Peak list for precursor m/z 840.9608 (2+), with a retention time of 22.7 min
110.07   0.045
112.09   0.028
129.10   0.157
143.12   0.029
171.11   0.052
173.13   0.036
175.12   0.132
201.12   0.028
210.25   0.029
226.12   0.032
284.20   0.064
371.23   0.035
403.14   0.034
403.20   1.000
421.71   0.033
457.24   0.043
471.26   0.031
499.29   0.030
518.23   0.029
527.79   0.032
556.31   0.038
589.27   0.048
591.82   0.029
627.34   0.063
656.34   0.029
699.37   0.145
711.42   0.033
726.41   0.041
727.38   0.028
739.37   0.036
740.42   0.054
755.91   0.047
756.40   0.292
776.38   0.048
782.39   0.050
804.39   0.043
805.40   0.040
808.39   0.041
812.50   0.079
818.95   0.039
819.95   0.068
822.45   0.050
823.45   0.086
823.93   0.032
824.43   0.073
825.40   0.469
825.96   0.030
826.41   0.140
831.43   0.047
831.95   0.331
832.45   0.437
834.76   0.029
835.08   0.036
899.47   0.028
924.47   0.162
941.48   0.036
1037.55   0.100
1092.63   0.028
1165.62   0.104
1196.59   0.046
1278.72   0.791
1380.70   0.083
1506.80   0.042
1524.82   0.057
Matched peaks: imm. R-NH3 112.09, a2 143.12, b2 171.11, internal IS-CO 173.13, y1 175.12, internal IS 201.12, b3 284.20, b4 371.23, y4 403.20, y8++ 421.71, internal ISQQ 457.24, b5 499.29, y5 518.23, y10++ 527.79, y6 589.27, y11++ 591.82, b6 627.34, y13++ 699.37, b7 740.42, y14++ 755.91, y8-NH3 825.40, precursor-H2O++ 831.95, precursor-NH3++ 832.45, y9-NH3 924.47, y9 941.48, y10-NH3 1037.55, y11-NH3 1165.62, b12 1278.72, y13-NH3 1380.70, b15 1506.80
Peptide: GIISQQLVPRADGNGR (99%)
Calculated monoisotopic mass: 1679.9067 Da
Bonds covered: 11 of 15
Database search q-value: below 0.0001
Source protein: Twitching motility protein (Amuc_0165, B2ULW5)
Location: 270-285
Taxon: Akkermansia muciniphila
Residues the ladder does not order: G1-I2, P9-R10, G13-G15

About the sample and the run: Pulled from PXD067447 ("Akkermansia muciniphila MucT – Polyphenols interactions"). Source species: Akkermansia muciniphila ATCC BAA-835. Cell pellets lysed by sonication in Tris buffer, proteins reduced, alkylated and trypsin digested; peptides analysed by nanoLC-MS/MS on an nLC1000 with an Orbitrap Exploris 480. Sample conditions: strain: MucT (ATCC BAA-835); material: cells; medium: basal medium; treatment: vehicle control; time: 21 h. Digestion of the proteins employed trypsin. Instrument: Orbitrap Exploris 480, HCD.